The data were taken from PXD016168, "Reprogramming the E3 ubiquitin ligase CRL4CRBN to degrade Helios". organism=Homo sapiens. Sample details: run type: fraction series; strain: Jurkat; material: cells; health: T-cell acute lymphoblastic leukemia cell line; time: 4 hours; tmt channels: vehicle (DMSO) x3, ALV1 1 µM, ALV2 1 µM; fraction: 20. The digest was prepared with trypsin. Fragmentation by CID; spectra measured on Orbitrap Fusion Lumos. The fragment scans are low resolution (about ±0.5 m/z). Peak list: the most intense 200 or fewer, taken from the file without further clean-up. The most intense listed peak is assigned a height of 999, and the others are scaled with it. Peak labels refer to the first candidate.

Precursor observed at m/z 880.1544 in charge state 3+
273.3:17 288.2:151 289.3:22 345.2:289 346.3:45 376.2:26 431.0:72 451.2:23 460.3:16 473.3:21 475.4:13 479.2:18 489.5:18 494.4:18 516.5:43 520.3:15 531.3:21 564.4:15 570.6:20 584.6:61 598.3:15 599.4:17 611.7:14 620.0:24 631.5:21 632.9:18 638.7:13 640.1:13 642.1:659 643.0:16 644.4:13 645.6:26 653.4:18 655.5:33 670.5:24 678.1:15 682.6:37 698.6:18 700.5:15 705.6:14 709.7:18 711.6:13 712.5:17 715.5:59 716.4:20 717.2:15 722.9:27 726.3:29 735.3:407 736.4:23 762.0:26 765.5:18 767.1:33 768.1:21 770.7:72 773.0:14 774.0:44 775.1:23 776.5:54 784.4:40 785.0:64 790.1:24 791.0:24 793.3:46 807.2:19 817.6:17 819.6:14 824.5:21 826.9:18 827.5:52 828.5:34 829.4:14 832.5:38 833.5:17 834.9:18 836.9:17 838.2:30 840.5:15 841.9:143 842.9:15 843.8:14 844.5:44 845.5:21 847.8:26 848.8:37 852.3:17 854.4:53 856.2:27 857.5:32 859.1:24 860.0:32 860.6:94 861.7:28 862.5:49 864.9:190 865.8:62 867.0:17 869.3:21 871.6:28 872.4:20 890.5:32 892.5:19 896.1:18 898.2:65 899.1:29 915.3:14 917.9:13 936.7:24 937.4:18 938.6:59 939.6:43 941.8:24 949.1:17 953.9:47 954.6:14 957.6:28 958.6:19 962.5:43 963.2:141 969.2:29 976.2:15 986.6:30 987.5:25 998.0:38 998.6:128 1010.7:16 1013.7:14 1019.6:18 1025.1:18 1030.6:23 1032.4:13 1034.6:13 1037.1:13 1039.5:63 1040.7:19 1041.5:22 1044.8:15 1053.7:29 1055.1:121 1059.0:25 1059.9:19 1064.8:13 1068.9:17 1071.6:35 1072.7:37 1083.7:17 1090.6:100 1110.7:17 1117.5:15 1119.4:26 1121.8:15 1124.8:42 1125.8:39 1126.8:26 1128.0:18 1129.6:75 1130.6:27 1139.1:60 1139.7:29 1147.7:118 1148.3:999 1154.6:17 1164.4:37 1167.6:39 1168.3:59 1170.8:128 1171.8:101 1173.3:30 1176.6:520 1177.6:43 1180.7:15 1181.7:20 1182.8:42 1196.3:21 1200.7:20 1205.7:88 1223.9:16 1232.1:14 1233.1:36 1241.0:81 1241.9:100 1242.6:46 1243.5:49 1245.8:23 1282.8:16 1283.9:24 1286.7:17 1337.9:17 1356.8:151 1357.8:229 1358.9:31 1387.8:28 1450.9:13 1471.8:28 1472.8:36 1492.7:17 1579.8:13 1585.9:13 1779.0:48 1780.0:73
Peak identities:
- 288.2: y2
- 345.2: b1
- 531.3: y5
- 642.1: b8^2
- 715.5: y7
- 716.4: y7 13C
- 735.3: b10^2
- 827.5: y8-17
- 828.5: y8-17 13C
- 841.9: y16^2 or b12^2
- 844.5: y8
- 845.5: y8 13C
- 860.6: b4
- 861.7: b4 13C
- 898.2: b13^2
- 1071.6: y10
- 1090.6: b17^2
- 1147.7: y20^2
- 1170.8: y11
- 1171.8: y11 13C
- 1356.8: y13
- 1471.8: y14
- 1779.0: y17
Shortlist:
1. (tmt)-N(deam)GTK(tmt)PPLDADVNLEAIAGDLR (0.98)
Mass error: +1.3 ppm
Share of listed intensity explained: 29%
Bond coverage: 11 of 20
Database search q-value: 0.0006
Protein: Nuclear valosin-containing protein-like (NVL, O15381)
Protein positions: 764-784
Precursor neutral mass: 2637.441 Da